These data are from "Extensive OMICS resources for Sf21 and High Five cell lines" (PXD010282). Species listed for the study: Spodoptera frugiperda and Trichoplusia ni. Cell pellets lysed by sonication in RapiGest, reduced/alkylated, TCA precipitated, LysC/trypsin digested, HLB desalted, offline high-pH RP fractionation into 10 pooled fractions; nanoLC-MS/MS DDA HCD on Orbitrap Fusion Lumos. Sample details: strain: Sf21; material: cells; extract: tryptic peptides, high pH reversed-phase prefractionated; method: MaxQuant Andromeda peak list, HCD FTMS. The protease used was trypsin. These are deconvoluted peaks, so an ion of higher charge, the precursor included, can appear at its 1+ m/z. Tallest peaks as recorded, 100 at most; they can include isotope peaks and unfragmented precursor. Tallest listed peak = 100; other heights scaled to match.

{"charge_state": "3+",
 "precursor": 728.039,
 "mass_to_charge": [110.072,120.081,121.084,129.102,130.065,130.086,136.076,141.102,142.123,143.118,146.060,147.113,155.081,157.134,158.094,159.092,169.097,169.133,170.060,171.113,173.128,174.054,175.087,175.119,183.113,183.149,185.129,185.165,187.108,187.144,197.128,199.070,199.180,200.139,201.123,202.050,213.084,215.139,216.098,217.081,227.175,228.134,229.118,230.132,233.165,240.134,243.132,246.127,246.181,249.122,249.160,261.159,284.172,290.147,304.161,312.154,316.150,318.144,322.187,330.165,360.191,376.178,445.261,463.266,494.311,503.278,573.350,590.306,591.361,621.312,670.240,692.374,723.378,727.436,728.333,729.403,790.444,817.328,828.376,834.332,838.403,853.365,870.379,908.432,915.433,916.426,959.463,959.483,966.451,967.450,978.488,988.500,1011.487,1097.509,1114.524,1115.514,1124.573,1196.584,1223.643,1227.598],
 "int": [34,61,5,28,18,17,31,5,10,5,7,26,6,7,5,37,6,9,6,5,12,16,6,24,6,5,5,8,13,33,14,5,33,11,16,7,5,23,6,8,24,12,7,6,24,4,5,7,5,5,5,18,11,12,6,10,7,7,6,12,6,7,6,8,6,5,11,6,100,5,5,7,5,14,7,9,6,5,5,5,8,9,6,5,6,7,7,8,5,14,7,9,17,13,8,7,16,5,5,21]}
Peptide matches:
1) ITDVQSDSLVISW(diox)DPPLHK	0.85
PTMs: dioxidation on W13 | Theoretical neutral mass: 2181.0954 Da | Explained intensity: 35% | Cleavages seen: 9 of 18 | Precursor neutral mass: 2181.095 Da | Order not fixed by the main ion series: I1-T2, V4-L9, S12-D14, P16-L17
Ions assigned: 110.07 [immonium H] | 129.10 [y1-H2O] | 130.09 [y1-NH3] | 147.11 [y1] | 159.09 [immonium W] | 187.14 [a2] | 197.13 [b2-H2O] | 215.14 [b2] | 284.17 [y2] | 312.15 [b3-H2O] | 316.15 [int. TDV] | 330.17 [b3] | 494.31 [y4] | 591.36 [y5] | 828.38 [b8-H2O] | 959.46 [b9] | 1011.49 [y8] | 1124.57 [y9] | 1223.64 [y10]